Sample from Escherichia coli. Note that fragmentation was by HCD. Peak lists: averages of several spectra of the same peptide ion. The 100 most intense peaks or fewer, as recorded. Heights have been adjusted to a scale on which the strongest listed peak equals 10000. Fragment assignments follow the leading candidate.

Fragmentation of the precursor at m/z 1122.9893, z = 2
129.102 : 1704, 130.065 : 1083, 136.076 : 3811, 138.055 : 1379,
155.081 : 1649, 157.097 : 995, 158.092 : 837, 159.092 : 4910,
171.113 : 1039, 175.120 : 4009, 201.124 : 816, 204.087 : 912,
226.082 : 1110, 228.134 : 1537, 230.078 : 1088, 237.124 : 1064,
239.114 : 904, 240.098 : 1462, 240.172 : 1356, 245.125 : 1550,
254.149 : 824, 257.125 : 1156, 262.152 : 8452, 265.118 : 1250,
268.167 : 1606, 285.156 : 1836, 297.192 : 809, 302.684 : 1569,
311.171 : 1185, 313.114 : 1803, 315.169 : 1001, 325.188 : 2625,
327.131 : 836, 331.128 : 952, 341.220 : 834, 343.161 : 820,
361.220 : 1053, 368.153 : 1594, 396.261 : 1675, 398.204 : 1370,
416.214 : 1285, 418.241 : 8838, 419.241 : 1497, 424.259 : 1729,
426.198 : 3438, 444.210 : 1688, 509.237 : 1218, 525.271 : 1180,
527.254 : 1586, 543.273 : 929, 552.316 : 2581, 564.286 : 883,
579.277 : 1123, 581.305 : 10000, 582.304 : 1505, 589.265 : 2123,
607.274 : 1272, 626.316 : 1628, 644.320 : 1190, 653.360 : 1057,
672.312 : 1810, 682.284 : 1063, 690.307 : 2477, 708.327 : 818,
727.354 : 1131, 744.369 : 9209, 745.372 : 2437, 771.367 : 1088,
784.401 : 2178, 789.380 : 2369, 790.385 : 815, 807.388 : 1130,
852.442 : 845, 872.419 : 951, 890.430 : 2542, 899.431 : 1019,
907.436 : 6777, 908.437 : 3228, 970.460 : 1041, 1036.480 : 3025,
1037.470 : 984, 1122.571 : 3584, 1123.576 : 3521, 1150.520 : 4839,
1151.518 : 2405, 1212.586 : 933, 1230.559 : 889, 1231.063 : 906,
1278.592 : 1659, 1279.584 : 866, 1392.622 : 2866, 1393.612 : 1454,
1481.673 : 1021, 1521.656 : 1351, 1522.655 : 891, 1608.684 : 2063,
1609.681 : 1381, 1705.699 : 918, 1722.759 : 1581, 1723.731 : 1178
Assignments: immonium Y = 136.08; y1-NH3 = 158.09; y1 = 175.12; b2-H2O = 239.11; b2-NH3 = 240.10; b2 = 257.13; b3-NH3 = 368.15; b6-H2O = 682.28; y6 = 784.40; y7 = 899.43; y8 = 970.46; y10 = 1212.59
Peptide: QQQEN[Deamidated]AGEM[Oxidation]ELADLEGFYR - 90%
Elemental formula: C94H141N25O37S; Monoisotopic mass: 2243.9641 Da; Cleavages seen: 6 of 18; Source protein: Arginine--tRNA ligase (argS, P11875); Protein's organism: Escherichia coli